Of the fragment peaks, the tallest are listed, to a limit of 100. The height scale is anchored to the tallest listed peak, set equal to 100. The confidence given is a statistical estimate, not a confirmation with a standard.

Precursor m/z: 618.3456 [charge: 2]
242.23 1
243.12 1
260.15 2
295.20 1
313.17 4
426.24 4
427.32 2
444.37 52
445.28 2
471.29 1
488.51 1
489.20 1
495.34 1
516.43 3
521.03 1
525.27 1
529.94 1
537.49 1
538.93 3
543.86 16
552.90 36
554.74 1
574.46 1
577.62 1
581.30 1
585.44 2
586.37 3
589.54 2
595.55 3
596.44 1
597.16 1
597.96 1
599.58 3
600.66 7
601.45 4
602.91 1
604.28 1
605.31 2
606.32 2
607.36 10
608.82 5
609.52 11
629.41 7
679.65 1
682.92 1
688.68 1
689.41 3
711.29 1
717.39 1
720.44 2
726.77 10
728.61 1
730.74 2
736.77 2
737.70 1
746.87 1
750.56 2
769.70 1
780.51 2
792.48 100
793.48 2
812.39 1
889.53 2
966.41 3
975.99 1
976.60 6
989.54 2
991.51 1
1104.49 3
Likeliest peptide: IRVM(ox)LYPSQI
Assignment confidence: confident, 99%
Mods: oxidation on M4
Molecular formula: C56H94N14O15S
Calculated monoisotopic mass: 1234.6744 Da
Mass error: +1.8 ppm
Intensity explained: 71%
Measured neutral mass: 1234.677 Da
Order taken from the database: I1-R2, V3-M4, P7-S8, Q9-I10
Peak assignments: {"b6": 792.48, "y4": 444.37, "b9++ or y9-H2O++": 552.90, "b9-H2O++": 543.86, "precursor-H2O++": 609.52, "y5": 607.36, "b5": 629.41, "b8": 976.60, "y4-H2O": 426.24, "b4": 516.43, "y8": 966.41, "b6 isotope": 793.48, "y6": 720.44, "y2": 260.15, "y4 isotope": 445.28}

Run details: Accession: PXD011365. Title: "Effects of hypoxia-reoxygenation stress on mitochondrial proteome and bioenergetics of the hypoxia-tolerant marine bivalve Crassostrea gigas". The sample originates from Magallana gigas. Conditions of this sample: material: gill mitochondria. enzyme=trypsin. Ion dissociation was performed by CID. Fragment m/z values are accurate only to about 0.5.